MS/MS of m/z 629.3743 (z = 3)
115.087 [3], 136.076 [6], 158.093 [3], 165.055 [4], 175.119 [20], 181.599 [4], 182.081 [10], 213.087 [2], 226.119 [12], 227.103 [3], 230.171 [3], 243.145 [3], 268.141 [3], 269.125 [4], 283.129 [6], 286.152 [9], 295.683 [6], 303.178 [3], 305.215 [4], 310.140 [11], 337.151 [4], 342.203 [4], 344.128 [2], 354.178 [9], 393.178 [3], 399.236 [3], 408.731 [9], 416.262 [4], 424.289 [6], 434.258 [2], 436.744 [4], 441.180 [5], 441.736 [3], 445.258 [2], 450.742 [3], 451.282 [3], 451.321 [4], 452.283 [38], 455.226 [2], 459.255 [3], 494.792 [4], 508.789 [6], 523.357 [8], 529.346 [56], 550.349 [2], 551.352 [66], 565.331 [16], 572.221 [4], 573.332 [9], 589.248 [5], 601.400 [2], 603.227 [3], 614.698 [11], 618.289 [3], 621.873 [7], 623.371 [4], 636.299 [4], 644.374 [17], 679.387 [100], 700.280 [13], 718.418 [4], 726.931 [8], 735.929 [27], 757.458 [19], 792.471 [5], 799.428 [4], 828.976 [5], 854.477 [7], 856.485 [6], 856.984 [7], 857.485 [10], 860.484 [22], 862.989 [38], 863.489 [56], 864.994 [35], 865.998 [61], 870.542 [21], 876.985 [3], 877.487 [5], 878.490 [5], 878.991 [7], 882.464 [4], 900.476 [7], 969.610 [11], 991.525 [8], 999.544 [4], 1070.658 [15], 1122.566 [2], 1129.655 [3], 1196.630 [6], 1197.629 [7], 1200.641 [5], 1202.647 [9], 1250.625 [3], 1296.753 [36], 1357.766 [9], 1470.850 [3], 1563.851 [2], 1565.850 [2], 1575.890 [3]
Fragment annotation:
- y1 +R, 175.119
- y2 +Q, 303.178
- y3 +I, 416.262
- y4 +L, 529.346
- y5 +D, 644.374
- y6 +I, 757.458
- y7 +L, 870.542
- y8 +V, 969.610
- y9 +T, 1070.658
- y11 +PE, 1296.753
- y12++ +R, 726.931
- b1 +[TMTpro]-E, 434.258
- b2++ +R, 295.683
- b4++ +PE, 408.731
- b5++ +T, 459.255
- b6++ +V, 508.789
- b7 +L, 1129.655
- b7++, 565.331
- b8++ +I, 621.873
- b9 +D, 1357.766
- b9++, 679.387
- b10 +L, 1470.850
- b10++, 735.929
- b11++ +I, 792.471
- y1-NH3, 158.093
- y2-NH3, 286.152
- y3-NH3, 399.236
- y12-NH3++, 718.418
- b2-NH3, 573.332
- b4-NH3, 799.428
- b5-NH3, 900.476
- b5-NH3++, 450.742
- b6-NH3, 999.544
- precursor-H2O+++, 623.371
- int(PE), 227.103
- int(LID), 342.203
- whole tag, 305.215
Plausible peptides:
* [TMTpro]-ERPETVLIDLIQR - 99%
Chemical formula: C77[13C]7H145N21[15N]2O25
Precursor error: +2.8 ppm
Bond coverage: 11 of 12
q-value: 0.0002
Taxon: Mus musculus
Observed mass: 1885.101 Da
Order taken from the database: P3-E4

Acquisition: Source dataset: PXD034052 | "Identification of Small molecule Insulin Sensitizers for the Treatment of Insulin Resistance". In terms of species, the sample is from Mus musculus. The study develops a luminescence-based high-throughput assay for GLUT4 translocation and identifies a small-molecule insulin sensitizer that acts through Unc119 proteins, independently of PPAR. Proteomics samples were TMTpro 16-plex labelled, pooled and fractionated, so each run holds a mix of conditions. Experimental condition: multiplex: pooled TMTpro-16plex channels of mixed experimental conditions. The peptides result from digestion with trypsin. Fragmentation: HCD; instrument: Orbitrap Eclipse.